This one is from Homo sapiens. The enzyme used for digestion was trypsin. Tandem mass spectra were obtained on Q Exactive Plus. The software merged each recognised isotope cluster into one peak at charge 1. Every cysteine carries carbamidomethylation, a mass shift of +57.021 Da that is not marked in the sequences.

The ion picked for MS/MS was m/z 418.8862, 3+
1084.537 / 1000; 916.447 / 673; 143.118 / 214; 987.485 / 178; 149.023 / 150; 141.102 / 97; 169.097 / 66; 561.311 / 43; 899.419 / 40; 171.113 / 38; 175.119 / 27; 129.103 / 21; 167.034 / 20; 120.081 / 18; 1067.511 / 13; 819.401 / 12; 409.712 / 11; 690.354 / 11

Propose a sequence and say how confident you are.
GIPAPEEERTR - 0.99

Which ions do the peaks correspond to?
int(PA-CO) at 141.102 | a2 at 143.118 | int(PA) at 169.097 | b2 at 171.113 | y1 at 175.119 | y4 at 561.311 | y5 at 690.354 | y6 at 819.401 | y7-NH3 at 899.419 | y7 at 916.447 | y8 at 987.485 | y9-NH3 at 1067.511 | y9 at 1084.537

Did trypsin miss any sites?
The sequence shows 1: after R9.